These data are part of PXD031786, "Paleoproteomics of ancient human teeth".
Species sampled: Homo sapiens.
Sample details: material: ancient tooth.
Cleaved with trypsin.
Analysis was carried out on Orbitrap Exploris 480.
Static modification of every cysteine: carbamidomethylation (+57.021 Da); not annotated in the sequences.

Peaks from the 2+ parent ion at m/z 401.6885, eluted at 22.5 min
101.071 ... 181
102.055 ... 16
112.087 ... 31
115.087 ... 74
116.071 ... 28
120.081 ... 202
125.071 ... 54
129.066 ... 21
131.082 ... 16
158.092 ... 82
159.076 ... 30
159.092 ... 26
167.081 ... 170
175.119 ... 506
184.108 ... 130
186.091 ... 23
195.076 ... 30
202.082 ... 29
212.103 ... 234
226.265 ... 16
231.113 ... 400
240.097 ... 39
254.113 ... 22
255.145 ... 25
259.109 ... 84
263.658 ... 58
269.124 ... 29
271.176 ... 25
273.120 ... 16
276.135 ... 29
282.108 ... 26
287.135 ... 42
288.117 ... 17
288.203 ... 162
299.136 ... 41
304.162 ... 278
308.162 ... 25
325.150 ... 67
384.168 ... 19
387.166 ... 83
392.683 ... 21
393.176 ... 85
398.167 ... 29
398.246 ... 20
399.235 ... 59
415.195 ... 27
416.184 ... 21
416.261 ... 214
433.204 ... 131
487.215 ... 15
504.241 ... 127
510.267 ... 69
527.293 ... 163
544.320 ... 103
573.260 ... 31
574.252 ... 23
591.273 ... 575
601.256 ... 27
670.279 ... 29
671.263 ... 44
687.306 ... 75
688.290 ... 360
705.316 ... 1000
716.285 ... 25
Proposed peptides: {"PNSAEER": "99%"}
PTMs: none | Chemical formula: C31H51N11O14 | Theoretical neutral mass: 801.3617 Da | Error: +0.9 ppm | Intensity explained: 60% | Bond coverage: 6 of 6 | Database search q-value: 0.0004 | Protein match: Alpha-S1-casein (CSN1S1, P02662) | Position in protein: 128-134 | Observed mass: 801.362 Da
Marked peaks: 175.119 y1; 304.162 y2; 433.204 y3; 504.241 y4; 591.273 y5; 705.316 y6; 212.103 b2; 299.136 b3; 158.092 y1-NH3; 287.135 y2-NH3; 415.195 y3-H2O; 487.215 y4-NH3; 573.260 y5-H2O; 574.252 y5-NH3; 687.306 y6-H2O; 688.290 y6-NH3; 195.076 b2-NH3; 282.108 b3-NH3; 184.108 a2; 392.683 p-H2O^2+; 393.176 p-NH3^2+; 131.082 internal SA-CO; 159.076 internal SA; 202.082 internal NS; 273.120 internal NSA; 288.117 internal SAE; 102.055 imm E; 112.087 imm R-NH3